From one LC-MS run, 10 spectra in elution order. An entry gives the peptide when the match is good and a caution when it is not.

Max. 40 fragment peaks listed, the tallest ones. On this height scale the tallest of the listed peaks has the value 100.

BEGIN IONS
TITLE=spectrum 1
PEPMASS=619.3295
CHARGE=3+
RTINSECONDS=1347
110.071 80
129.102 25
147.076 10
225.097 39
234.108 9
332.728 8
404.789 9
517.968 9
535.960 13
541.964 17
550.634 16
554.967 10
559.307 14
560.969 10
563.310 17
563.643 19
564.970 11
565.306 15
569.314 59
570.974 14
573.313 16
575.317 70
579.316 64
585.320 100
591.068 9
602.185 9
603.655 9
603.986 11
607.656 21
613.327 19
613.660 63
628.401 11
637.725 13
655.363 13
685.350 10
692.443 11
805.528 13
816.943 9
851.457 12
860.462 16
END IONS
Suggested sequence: no reliable match

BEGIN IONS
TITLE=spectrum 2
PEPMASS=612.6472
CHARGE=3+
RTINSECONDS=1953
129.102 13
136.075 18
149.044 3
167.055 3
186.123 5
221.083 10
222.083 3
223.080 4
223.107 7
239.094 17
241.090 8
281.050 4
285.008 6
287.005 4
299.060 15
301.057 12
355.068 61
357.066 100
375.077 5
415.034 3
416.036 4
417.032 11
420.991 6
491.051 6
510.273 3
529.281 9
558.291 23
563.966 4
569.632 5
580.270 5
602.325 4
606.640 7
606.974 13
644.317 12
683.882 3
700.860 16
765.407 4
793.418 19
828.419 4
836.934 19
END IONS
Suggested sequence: YSGKIKHWNRFRDE [90%]
Ion assignments: y8++ = 580.270; y9++ +K = 644.317; y10++ +I = 700.860; y11+++ +K = 510.273; y12++ +G = 793.418; y12+++ = 529.281; y13++ +S = 836.934; y13+++ = 558.291; y13-NH3++ = 828.419; a2 = 223.107; parent-H2O+++ = 606.640; parent-NH3+++ = 606.974; imm Y = 136.075

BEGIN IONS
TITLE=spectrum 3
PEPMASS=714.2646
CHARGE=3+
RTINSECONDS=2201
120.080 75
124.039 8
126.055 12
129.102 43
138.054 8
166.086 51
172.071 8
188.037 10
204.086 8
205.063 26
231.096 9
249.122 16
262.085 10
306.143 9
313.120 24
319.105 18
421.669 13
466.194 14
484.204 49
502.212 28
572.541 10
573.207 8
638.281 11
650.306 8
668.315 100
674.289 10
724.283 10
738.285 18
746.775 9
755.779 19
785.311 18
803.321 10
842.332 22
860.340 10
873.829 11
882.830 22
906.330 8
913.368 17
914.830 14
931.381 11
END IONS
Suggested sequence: unassigned

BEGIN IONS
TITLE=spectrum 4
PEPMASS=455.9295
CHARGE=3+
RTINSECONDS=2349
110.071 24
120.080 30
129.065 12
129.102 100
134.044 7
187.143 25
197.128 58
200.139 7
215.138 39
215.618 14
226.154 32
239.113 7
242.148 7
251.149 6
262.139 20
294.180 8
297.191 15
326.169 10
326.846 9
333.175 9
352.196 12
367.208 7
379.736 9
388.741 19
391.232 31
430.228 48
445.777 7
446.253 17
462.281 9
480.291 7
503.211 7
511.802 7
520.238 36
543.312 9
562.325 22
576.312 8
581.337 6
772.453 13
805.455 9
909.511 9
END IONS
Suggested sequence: EITIHTKLPAKD [99%]
Ion assignments: y1 +D = 134.044; y2 +K = 262.139; y3 +A = 333.175; y4 +P = 430.228; y4++ = 215.618; y5 +L = 543.312; y7 +TK = 772.453; y8 +H = 909.511; y9++ +I = 511.802; y10++ +T = 562.325; y8-H2O++ = 446.253; b3-H2O = 326.169; b5-H2O = 576.312; b7-H2O = 805.455; a2 = 215.138; int(PAK) = 297.191; int(TIH) = 352.196; int(HTK) = 367.208; int(IHTK) = 480.291; imm H = 110.071

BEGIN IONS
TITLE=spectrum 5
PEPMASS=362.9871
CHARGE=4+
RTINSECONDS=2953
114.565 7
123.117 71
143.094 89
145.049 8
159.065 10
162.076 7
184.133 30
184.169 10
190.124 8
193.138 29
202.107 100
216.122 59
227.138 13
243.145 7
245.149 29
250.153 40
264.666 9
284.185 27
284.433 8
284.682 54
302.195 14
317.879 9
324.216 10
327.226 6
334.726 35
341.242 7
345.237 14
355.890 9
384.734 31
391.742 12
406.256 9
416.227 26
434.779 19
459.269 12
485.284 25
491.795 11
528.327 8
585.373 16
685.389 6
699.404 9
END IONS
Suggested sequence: unknown

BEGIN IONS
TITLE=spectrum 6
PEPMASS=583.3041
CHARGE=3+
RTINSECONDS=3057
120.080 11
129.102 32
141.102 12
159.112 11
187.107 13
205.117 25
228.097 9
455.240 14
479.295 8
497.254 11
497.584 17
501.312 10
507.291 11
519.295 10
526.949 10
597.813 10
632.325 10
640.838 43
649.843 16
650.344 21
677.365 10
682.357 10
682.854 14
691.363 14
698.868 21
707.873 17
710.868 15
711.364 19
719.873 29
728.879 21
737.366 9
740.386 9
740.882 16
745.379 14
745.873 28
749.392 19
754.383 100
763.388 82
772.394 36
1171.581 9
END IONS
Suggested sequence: unknown

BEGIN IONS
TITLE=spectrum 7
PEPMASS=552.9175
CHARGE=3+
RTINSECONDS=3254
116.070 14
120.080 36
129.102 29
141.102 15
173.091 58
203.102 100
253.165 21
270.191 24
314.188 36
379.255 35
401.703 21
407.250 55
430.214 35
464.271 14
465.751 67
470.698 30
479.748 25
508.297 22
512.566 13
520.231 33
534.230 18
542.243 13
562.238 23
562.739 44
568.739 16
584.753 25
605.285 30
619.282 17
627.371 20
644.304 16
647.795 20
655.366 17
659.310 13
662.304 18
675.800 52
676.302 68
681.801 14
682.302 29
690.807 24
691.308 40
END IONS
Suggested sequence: unknown

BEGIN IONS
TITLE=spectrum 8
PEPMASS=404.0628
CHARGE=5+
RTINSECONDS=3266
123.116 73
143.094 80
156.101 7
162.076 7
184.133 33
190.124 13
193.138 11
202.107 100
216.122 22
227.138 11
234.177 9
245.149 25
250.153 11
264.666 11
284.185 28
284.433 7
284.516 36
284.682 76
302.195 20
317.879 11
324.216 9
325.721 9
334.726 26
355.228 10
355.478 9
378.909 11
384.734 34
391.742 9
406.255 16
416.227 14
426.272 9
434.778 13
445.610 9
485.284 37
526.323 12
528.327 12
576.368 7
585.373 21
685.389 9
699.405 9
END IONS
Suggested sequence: no reliable match

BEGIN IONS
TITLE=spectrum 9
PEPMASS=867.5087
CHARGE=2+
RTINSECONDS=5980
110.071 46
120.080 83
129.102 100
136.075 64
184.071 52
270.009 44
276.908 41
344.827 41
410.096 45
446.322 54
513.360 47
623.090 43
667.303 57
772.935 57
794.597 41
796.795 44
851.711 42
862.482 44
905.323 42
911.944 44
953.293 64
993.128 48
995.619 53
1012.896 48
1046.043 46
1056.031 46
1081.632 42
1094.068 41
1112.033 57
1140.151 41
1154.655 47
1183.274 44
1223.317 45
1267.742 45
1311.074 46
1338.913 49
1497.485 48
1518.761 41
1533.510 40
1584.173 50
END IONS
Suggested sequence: no reliable match

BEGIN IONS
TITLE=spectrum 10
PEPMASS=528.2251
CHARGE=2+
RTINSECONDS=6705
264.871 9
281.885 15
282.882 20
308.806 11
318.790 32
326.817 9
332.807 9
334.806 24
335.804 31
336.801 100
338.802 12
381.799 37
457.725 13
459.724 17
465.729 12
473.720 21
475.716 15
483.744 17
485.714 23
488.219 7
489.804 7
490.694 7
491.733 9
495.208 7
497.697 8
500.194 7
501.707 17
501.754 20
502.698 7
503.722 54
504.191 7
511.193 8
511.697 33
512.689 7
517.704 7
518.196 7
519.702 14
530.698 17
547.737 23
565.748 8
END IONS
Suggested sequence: unknown

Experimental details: Species of origin: Homo sapiens. Conditions of this sample: material: tumor tissue; clinical group: clear cell renal cell carcinoma; extract: HLA class II peptides (Tü39 and L243 immunoprecipitation). Measurement was carried out with no protease digestion. The instrument in this experiment was LTQ Orbitrap; ions were fragmented by HCD.